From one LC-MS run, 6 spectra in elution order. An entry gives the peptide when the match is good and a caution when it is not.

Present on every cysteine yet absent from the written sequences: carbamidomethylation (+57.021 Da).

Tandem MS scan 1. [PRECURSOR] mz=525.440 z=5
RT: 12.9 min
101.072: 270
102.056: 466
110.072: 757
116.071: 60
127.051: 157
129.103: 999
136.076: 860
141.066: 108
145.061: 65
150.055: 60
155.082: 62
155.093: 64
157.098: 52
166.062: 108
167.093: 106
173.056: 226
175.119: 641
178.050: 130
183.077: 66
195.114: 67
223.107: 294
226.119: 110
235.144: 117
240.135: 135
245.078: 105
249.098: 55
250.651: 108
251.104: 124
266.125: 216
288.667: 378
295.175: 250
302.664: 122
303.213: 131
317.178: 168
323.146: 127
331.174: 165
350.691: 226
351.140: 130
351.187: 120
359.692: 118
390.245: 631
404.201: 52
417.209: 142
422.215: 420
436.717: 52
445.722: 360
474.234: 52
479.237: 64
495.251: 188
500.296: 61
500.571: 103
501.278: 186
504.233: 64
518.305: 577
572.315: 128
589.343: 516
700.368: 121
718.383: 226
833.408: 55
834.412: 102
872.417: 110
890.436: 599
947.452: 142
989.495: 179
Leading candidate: [Carbamyl]-HQGVMVGMGQKDCYVGDEAQSKR, tentative, 55%; HQGVMVGMGQK[Carbamyl]DCYVGDEAQSKR, doubtful, 30%
Assignments for the first candidate: 129.103 (internal GV-28) | 136.076 (imm(Y)) | 110.072 (imm(H)) | 175.119 (y1) | 390.245 (y3) | 890.436 (y8) | 518.305 (y4) | 589.343 (y5) | 102.056 (imm(E)) | 445.722 (y8^2) | 101.072 (imm(Q)) | 295.175 (y5^2) | 173.056 (internal GD) | 350.691 (y6-18^2) | 718.383 (y6) | 495.251 (y9^2) | 501.278 (y4-17) | 989.495 (y9) | 417.209 (y7^2) | 240.135 (y6^3) | 303.213 (y2) | 572.315 (y5-17) | 700.368 (y6-18) | 351.187 (y6-17^2) | 359.692 (y6^2) | 872.417 (y8-18) | 250.651 (y4-18^2) | 245.078 (internal DE) | 145.061 (internal GD-28) | 500.296 (y4-18) | 833.408 (y7) | 436.717 (y8-18^2) | 157.098 (internal GV)

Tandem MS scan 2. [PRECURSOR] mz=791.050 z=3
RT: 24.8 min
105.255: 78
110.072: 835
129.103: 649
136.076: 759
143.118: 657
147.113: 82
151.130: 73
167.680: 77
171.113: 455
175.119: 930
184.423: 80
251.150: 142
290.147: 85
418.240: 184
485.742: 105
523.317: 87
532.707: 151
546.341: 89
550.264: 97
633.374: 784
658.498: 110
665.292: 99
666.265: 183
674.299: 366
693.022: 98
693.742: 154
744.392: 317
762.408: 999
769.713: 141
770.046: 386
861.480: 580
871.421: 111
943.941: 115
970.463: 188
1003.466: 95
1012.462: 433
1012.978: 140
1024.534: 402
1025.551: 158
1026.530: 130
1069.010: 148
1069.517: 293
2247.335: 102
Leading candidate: AVIHYRDDETM[Oxidation]YVESKKDR, confident, 99%
Assignments: 762.408 (y6) | 175.119 (y1) | 110.072 (imm(H)) | 633.374 (y5) | 136.076 (imm(Y)) | 143.118 (a2) | 861.480 (y7) | 171.113 (b2) | 1024.534 (y8) | 674.299 (b11^2) | 744.392 (y6-18) | 970.463 (b8) | 418.240 (y3) | 251.150 (internal IH) | 769.713 (prec-64^3) | 485.742 (b8^2) | 665.292 (b11-18^2) | 550.264 (b9^2) | 546.341 (y4) | 290.147 (y2)

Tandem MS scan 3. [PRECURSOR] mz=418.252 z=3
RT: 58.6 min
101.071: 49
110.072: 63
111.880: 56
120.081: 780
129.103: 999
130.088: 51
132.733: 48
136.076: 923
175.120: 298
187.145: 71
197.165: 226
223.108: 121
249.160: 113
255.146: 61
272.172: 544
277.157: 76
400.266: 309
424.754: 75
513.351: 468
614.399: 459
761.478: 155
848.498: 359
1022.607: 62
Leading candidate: KIYSFTLKPR, confident, 99%
Assignments: 136.076 (imm(Y)) | 120.081 (imm(F)) | 272.172 (y2) | 513.351 (y4) | 614.399 (y5) | 848.498 (y7) | 400.266 (y3) | 175.120 (y1) | 249.160 (internal IY-28) | 277.157 (internal IY) | 424.754 (y7^2) | 255.146 (y2-17)

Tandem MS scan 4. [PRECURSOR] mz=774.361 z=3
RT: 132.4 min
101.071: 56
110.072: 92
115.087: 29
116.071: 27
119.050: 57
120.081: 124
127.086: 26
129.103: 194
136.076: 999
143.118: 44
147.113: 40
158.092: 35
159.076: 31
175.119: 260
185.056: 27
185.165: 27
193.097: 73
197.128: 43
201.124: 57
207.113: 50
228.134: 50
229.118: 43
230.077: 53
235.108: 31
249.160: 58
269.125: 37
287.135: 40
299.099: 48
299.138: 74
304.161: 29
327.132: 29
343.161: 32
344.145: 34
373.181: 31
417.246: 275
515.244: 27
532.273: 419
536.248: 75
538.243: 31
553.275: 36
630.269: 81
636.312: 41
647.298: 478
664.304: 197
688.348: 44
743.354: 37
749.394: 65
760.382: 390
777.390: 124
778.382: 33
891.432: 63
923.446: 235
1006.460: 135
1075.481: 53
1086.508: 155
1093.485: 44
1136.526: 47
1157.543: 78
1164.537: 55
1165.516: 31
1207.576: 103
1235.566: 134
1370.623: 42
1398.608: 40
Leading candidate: SREYQLNDSAAYYLN[Deamidated]DLER, confident, 99%
Assignments: 136.076 (imm(Y)) | 647.298 (y5) | 532.273 (y4) | 760.382 (y6) | 417.246 (y3) | 175.119 (y1) | 923.446 (y7) | 664.304 (b5) | 1086.508 (y8) | 1006.460 (b8) | 1235.566 (b11) | 777.390 (b6) | 1207.576 (a11) | 630.269 (y5-17) | 1157.543 (y9) | 536.248 (b4) | 299.138 (internal YY-28) | 749.394 (a6) | 891.432 (b7) | 201.124 (internal LN[Deamidated]-28) | 101.071 (imm(Q)) | 1164.537 (b10) | 230.077 (internal ND) | 1075.481 (b9-18) | 228.134 (internal LN) | 207.113 (internal AY-28) | 1136.526 (a10) | 1093.485 (b9) | 229.118 (internal LN[Deamidated]) | 636.312 (a5) | 287.135 (y2-17) | 743.354 (y6-17) | 158.092 (y1-17) | 344.145 (internal LN[Deamidated]D) | 343.161 (internal LND) | 235.108 (internal AY) | 159.076 (internal SA) | 373.181 (b3) | 538.243 (b9-18^2) | 327.132 (internal YY) | 304.161 (y2) | 515.244 (y4-17)

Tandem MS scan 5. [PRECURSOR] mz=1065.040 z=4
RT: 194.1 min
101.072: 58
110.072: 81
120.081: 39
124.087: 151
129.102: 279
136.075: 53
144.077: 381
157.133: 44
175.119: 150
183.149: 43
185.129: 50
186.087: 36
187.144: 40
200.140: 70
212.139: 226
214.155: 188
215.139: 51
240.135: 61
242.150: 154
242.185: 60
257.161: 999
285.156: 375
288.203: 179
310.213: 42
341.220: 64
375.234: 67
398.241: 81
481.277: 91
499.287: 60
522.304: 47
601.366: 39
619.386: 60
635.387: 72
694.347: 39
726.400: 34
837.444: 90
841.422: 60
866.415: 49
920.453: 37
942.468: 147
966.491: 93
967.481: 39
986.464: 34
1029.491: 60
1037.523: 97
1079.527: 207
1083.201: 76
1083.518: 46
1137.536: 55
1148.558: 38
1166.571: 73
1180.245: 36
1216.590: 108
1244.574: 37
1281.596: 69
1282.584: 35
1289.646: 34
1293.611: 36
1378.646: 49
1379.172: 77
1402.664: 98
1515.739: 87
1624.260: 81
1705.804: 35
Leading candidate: RGILTLKYPMEHGIITNWDDMEKIWHHTFYNELR, fairly confident, 90%
Assignments: 212.139 (b4-17^2) | 1079.527 (y8) | 288.203 (y2) | 175.119 (y1) | 942.468 (y7) | 1216.590 (y9) | 1402.664 (y10) | 1515.739 (y11) | 110.072 (imm(H)) | 841.422 (y6) | 136.075 (imm(Y)) | 120.081 (imm(F)) | 694.347 (y5)

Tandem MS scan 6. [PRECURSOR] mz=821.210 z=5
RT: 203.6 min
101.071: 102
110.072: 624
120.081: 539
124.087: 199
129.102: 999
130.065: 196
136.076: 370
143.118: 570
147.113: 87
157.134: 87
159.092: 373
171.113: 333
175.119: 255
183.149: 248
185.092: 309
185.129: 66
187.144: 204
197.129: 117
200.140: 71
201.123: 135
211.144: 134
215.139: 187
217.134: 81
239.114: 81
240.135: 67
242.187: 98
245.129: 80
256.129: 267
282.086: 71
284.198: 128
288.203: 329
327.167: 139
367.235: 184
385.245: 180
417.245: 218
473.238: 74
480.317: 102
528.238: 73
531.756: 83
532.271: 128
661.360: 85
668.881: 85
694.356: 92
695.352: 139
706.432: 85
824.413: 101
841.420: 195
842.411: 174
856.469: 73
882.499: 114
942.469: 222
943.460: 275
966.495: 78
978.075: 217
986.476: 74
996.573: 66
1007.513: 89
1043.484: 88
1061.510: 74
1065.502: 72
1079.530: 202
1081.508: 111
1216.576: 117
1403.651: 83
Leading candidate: GILTLKYPMEHGIITNWDDMEKIWHHTFYNELR via the M+1 peak, fairly confident, 85%
Assignments: 110.072 (imm(H)) | 143.118 (a2) | 120.081 (imm(F)) | 159.092 (imm(W)) | 136.076 (imm(Y)) | 171.113 (b2) | 288.203 (y2) | 943.460 (y14-18^2) | 175.119 (y1) | 942.469 (y7) | 417.245 (y3) | 187.144 (internal LT-28) | 1079.530 (y8) | 841.420 (y6) | 215.139 (internal LT) | 367.235 (b4-18) | 385.245 (b4) | 695.352 (y5 isotope) | 284.198 (b3) | 197.129 (internal LT-18) | 1216.576 (y9) | 480.317 (b5-18) | 242.187 (internal LK) | 694.356 (y5) | 531.756 (y8-17^2) | 239.114 (internal HT) | 1061.510 (y8-18)

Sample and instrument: Organism(s): Homo sapiens. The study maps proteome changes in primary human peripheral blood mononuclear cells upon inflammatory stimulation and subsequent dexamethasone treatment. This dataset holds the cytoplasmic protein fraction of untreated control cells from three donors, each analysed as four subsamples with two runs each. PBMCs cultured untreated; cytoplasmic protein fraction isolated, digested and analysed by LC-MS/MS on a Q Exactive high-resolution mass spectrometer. Sample details: material: peripheral blood mononuclear cells; treatment: untreated control; extract: cytoplasmic proteins; method: LC-MS/MS, Q Exactive. Digestion was done with trypsin. The technique used to fragment the peptides was HCD.